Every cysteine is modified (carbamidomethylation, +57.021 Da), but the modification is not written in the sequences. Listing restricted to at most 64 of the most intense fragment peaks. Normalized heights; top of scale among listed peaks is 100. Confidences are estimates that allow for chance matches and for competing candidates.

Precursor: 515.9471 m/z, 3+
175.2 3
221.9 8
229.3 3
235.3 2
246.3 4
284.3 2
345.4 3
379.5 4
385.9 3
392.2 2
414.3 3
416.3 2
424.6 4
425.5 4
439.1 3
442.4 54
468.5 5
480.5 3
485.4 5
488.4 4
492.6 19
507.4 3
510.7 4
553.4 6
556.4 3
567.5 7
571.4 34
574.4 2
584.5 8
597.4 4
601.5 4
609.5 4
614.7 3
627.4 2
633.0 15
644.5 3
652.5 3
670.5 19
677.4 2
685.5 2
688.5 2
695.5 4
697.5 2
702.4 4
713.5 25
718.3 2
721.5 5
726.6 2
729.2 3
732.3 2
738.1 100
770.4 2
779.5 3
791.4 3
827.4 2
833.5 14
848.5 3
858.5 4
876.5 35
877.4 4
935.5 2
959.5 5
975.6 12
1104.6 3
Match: AKGIDVEYVEPVAR (confidence 99%)
Precursor error: -0.2 ppm
Share of listed intensity explained: 71%
Backbone bonds with an ion: 10 of 13
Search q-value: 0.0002
Residues whose order the peaks leave open: K2-D5
Peak assignments: 175.2: y_1, 246.3: y_2, 345.4: y_3, 442.4: y_4, 571.4: y_5, 670.5: y_6, 833.5: y_7, 738.1: y_13^2, 492.6: y_13^3, 485.4: b_5, 584.5: b_6, 713.5: b_7, 876.5: b_8, 975.6: b_9, 488.4: b_9^2, 1104.6: b_10, 601.5: b_11^2, 652.5: y_6-18, 695.5: b_7-18, 858.5: b_8-18, 877.4: b_8 iso1

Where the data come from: Experimental condition: run type: fraction series; organism: Candidatus Nanohaloarchaeum antarcticus with Halorubrum lacusprofundi (enrichment co-culture); material: cells (whole cell protein extract); extract: SDS-PAGE gel slice, in-gel trypsin digest; fraction: gel slice 52-95 kDa. Proteolysis was carried out with trypsin. The peptides were measured on Orbitrap Fusion Lumos. Expect fragment mass errors of up to 0.5 m/z.